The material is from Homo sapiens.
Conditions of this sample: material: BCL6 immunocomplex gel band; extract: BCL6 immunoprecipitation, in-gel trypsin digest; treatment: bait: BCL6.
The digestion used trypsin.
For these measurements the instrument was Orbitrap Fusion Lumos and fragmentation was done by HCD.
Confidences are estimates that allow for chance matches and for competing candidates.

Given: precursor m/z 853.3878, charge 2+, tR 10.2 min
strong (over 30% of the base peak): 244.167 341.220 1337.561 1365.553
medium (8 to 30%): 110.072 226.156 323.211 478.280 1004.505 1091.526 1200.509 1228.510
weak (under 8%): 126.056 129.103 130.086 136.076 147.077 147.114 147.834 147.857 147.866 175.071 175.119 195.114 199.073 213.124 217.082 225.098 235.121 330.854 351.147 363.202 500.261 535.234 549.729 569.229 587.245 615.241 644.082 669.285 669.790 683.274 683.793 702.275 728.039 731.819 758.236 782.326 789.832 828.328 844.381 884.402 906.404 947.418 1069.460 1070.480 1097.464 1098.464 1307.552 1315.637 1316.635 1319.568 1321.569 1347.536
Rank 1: no reliable match